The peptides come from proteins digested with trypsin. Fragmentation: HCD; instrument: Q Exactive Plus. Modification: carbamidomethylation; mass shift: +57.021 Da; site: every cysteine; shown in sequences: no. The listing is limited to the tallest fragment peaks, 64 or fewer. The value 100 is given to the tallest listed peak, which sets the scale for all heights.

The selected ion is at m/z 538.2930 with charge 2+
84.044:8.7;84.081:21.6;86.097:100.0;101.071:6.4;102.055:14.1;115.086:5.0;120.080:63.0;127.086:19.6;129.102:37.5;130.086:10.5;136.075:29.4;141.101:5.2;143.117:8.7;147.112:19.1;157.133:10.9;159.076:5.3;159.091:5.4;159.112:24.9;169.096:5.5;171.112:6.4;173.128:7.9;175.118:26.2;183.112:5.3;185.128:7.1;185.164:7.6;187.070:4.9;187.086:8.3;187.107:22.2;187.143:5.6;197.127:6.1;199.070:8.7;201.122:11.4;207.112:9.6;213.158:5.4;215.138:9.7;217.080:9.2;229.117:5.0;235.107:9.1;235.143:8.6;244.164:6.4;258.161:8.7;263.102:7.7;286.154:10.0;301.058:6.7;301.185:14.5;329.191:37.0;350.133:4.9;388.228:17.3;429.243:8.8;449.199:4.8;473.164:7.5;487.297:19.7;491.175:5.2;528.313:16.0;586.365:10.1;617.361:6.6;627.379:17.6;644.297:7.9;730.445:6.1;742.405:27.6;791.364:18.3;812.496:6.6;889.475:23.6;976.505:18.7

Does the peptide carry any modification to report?
No.

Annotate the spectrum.
- immonium Q-NH3, 84.044
- immonium K-NH3, 84.081
- immonium Q, 101.071
- immonium F, 120.080
- y1-H2O, 129.102
- y1-NH3, 130.086
- y1, 147.112
- a2, 159.112
- b2-H2O, 169.096
- b2, 187.107
- y2, 244.164
- y3, 301.185
- int SFD, 350.133
- y4, 429.243
- b4, 449.199
- y5, 528.313
- y6, 627.379
- y7, 742.405
- y8, 889.475
- y9, 976.505

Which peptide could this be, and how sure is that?
* VSFDVVQGPK [secure]